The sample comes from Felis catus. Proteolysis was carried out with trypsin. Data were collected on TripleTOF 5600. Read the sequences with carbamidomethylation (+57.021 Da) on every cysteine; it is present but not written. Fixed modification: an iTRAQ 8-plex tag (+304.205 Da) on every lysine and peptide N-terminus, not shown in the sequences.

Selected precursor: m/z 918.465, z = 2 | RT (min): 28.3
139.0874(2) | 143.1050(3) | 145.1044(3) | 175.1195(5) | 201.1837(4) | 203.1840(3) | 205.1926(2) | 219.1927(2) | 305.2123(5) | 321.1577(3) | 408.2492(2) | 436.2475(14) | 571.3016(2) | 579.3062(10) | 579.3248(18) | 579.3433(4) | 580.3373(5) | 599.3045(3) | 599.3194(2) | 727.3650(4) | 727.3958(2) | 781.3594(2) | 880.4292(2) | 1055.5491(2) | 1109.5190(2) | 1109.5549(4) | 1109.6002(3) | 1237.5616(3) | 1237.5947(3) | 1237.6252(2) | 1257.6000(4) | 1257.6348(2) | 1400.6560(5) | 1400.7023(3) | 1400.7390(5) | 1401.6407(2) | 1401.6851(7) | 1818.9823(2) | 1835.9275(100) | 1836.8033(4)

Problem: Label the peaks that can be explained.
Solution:
- y1+ +R, 175.12
- y5+, 579.32
- y10+, 1109.55
- y11+ +Q, 1237.63
- y12+ +Y, 1400.70
- b1+ +M, 436.25
- b2+ +Y, 599.32
- b3+ +Q, 727.37
- b6+ +TQV, 1055.55
- b8+ +SD, 1257.60
- y2-NH3+, 321.16
- parent+, 1835.93
- whole tag, 305.21

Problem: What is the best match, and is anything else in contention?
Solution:
- MYQTQVSDAGLYR | 99%

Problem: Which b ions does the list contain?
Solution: b1, b2, b3, b6 and b8.

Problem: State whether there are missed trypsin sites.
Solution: There are none.

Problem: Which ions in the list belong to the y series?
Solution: y1, y5, y10, y11 and y12.